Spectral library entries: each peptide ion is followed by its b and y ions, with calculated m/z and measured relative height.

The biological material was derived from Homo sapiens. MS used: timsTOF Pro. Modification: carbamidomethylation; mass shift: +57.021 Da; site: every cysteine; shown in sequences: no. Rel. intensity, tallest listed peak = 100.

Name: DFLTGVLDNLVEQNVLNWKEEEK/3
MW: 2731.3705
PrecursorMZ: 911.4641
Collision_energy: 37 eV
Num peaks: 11
263.103 100 b2
376.187 58 b3
477.234 41 b4
534.256 67 b5
633.324 85 b6
936.479 81 y15^2+
993.992 96 y16^2+
1050.534 94 y17^2+
1128.579 94 y19^2+
1179.103 60 y20^2+
1288.653 52 y10

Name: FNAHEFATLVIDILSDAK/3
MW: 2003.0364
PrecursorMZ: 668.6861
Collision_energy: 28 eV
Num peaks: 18
420.209 60 y4
437.748 62 y8^2+
487.282 69 y9^2+
516.251 72 b9^2+
533.293 40 y5
565.785 46 b10^2+
599.257 50 b5
646.377 44 y6
746.326 27 b6
761.404 100 y7
792.925 39 b14^2+
874.488 12 y8
918.410 58 b8
928.991 47 y17^2+
973.556 48 y9
1031.495 49 b9
1086.641 13 y10
1130.563 51 b10

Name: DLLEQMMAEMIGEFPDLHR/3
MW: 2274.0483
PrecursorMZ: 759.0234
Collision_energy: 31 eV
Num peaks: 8
471.245 66 b4
637.342 45 y5
707.843 100 y12^2+
773.363 59 y13^2+
784.410 41 y6
838.883 89 y14^2+
970.474 30 y8
1061.464 23 b9

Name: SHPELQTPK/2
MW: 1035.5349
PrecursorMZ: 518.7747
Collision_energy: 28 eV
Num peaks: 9
225.098 78 b2
244.166 53 y2
322.151 100 b3
473.272 87 y4
564.278 34 b5
586.356 67 y5
692.336 56 b6
715.398 71 y6
812.451 91 y7

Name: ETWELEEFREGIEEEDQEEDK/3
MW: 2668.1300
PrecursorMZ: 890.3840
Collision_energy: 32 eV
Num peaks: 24
231.098 68 b2
417.177 67 b3
511.201 82 y8^2+
520.225 74 y4
546.219 58 b4
659.304 50 b5
703.815 65 b11^2+
760.357 30 b12^2+
763.310 66 y6
788.346 52 b6
803.347 100 y13^2+
876.882 64 y14^2+
889.399 61 b14^2+
892.353 38 y7
917.389 87 b7
941.403 74 y15^2+
1005.924 67 y16^2+
1021.396 76 y8
1062.466 83 y17^2+
1064.457 48 b8
1126.988 34 y18^2+
1150.438 19 y9
1220.027 61 y19^2+
1220.558 52 b9

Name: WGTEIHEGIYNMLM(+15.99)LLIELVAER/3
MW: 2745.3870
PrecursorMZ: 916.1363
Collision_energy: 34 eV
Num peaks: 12
304.162 48 y2
375.199 52 y3
474.267 25 y4
587.351 22 y5
650.801 67 b11^2+
716.322 100 b12^2+
716.394 34 y6
829.478 37 y7
846.381 88 b14^2+
959.466 69 b16^2+
1080.529 37 b18^2+
1186.605 23 b20^2+